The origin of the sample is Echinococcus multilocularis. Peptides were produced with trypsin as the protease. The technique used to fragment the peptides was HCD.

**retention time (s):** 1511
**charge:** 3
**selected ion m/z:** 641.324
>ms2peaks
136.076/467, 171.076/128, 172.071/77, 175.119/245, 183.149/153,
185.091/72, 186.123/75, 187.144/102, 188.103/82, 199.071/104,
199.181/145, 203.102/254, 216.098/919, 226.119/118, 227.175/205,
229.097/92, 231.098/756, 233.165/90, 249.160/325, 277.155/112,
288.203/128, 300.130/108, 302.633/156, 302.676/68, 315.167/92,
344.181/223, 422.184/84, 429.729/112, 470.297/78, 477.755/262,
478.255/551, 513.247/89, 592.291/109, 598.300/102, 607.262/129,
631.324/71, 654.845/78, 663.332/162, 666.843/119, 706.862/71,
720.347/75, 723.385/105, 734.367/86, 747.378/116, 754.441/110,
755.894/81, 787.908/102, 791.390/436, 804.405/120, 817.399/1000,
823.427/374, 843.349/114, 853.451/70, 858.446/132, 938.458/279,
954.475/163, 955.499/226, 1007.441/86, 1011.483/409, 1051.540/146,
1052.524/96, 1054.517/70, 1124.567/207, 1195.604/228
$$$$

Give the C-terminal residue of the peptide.
R, arginine.

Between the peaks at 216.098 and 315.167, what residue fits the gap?
Measured gap 99.069 versus residue mass 99.068: a match to valine (V).

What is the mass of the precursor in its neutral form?
By the relation M = (m/z − 1.00728) × 3, M is 1920.950 Da.

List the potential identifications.
TNVNGGAIALGHPIGC(cam)SGAR (confidence 0.90)

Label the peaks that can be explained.
175.119 y1 | 188.103 a2 | 199.071 b2-17 | 216.098 b2 | 300.130 internal NGGA | 315.167 b3 | 598.300 y12^2+ | 607.262 y6 | 654.845 y13^2+ | 720.347 y7 | 747.378 y16^2+ | 804.405 y17^2+ | 817.399 y8 | 1011.483 y10 | 1124.567 y11 | 1195.604 y12

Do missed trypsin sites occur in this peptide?
No, none.